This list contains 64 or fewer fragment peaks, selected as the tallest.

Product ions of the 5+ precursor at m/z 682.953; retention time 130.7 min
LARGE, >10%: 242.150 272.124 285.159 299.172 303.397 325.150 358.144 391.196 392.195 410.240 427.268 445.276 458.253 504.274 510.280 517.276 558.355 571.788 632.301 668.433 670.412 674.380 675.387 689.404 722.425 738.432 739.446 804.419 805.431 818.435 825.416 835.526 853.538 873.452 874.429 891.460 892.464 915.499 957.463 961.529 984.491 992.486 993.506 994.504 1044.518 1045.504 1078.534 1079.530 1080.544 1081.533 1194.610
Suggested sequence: QKAVDTLGEEAAAVFDAHLMVLADPEMIGQIK
Assignment confidence: 60%
Competing matches: something else - 40%
Observed mass: 3409.729 Da
Annotation:
m/z 915.499: y8
m/z 689.404: y6
m/z 445.276: y4
m/z 558.355: y5
m/z 458.253: y8^2
m/z 818.435: y7
m/z 299.172: int(IGQ)
m/z 358.144: int(PEM)
m/z 410.240: b4-17
m/z 272.124: int(EAA)
m/z 571.788: b11^2
m/z 427.268: b4
m/z 242.150: int(AAV)
Likely co-fragmented peptide: VLNGLGIAIISTSEGLLTDR, charge 3, m/z 681.39; its peaks: y3 391.196, y4 504.274, y6 674.380, y10 1078.534

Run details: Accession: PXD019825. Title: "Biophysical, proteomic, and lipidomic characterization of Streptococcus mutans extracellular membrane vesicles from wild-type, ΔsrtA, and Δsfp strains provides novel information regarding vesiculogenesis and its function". Material from Streptococcus mutans serotype C was analysed. Recorded for this sample: material: cytoplasmic membrane; medium: Terleckyj defined medium; genotype: srtA deletion. For digestion, trypsin was used. For these measurements the instrument was Q Exactive HF.